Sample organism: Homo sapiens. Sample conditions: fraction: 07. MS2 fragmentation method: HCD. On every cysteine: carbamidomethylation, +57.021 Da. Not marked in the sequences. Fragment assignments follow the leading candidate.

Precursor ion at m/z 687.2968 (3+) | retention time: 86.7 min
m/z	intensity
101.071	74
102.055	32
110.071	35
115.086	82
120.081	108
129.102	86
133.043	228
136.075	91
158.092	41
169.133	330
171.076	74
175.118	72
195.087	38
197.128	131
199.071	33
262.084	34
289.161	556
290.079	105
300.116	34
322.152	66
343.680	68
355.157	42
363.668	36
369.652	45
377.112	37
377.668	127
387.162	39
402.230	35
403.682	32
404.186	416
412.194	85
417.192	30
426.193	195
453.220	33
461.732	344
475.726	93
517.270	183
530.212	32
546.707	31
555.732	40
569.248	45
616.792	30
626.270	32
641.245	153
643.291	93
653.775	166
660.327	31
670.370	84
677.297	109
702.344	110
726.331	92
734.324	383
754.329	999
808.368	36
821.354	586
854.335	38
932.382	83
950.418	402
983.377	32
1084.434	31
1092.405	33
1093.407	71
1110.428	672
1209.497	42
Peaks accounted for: {"y(1) +R": 175.12, "y(3) +GG": 289.16, "y(4) +N(deam)": 404.19, "y(5) +L": 517.27, "y(6) +C": 677.30, "y(7) +G": 734.32, "y(8) +S": 821.35, "y(10) +CE": 1110.43, "y(11) +V": 1209.50, "y(12)^2 +P": 653.78, "b(5)": 569.25, "b(6) +G": 626.27, "b(7) +Q": 754.33, "b(7)^2": 377.67, "b(8)^2 +P": 426.19, "b(9)^2 +V": 475.73, "y(1)-NH3": 158.09, "y(4)-NH3": 387.16, "y(9)-H2O": 932.38, "y(10)-H2O": 1092.41, "y(10)-NH3": 1093.41, "y(10)-H2O^2": 546.71, "b(8)-H2O^2": 417.19, "a(7)": 726.33, "internal-PV-CO": 169.13, "internal-PV": 197.13, "internal-CE-CO": 262.08, "internal-CE": 290.08, "internal-CES": 377.11, "immonium Q": 101.07, "immonium E": 102.06, "immonium H": 110.07, "immonium C(cam)": 133.04}
Peptide: IGTHCGQPVCESGCLN(deam)GGR
Posterior probability: 99%
Mods: deamidation on N16
Share of listed intensity explained: 71%
Neutral mass: 2058.869 Da